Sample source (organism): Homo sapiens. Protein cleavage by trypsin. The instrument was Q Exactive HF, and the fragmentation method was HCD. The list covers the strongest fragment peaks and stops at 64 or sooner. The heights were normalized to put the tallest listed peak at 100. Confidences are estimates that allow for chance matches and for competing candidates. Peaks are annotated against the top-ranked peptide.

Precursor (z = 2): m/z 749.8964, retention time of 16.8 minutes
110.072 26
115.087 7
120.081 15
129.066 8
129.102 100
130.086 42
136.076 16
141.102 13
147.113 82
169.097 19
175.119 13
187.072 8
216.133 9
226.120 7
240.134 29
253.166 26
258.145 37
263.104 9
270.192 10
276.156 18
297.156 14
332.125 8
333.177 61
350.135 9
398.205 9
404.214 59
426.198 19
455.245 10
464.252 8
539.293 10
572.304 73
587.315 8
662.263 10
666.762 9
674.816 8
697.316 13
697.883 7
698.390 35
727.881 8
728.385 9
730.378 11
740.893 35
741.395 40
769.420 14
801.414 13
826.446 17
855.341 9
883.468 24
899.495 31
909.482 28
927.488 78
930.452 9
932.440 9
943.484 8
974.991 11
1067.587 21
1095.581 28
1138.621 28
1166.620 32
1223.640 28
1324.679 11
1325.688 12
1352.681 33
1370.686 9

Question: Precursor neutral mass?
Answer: It is 1497.778 Da, since (m/z − 1.00728) × 2 gives that value.

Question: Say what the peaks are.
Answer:
| m/z | ion |
|---|---|
| 147.113 | y1 |
| 276.156 | y2 |
| 333.177 | y3 |
| 404.214 | y4 |
| 572.304 | y6 |
| 730.378 | y8 |
| 801.414 | y9 |
| 930.452 | y10 |
| 270.192 | b2 |
| 698.390 | b6 |
| 769.420 | b7 |
| 826.446 | b8 |
| 927.488 | b9 |
| 464.252 | b9²⁺ |
| 1095.581 | b11 |
| 1166.620 | b12 |
| 1223.640 | b13 |
| 1352.681 | b14 |
| 129.102 | y1-H2O |
| 130.086 | y1-NH3 |
| 258.145 | y2-H2O |
| 253.166 | b2-NH3 |
| 909.482 | b9-H2O |
| 455.245 | b9-H2O²⁺ |
| 539.293 | b11-H2O²⁺ |
| 899.495 | a9 |
| 1067.587 | a11 |
| 1138.621 | a12 |
| 1324.679 | a14 |
| 740.893 | parent-H2O²⁺ |
| 129.066 | internal-AG |
| 141.102 | internal-PA-CO |
| 169.097 | internal-PA |
| 187.072 | internal-EG |
| 240.134 | internal-PAA |
| 297.156 | internal-PAAG |
| 426.198 | internal-PAAGE |
| 741.395 | parent-H2O²⁺ M+1 |
| 1325.688 | a14 M+1 |

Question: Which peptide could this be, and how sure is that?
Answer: LREGLEAGTPAAGEK [99%]

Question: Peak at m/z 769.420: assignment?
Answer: m/z 769.420 is due to b7, that is, the first 7 residues (LREGLEA), charge 1+.

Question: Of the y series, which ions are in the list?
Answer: y1, y2, y3, y4, y6, y8, y9 and y10.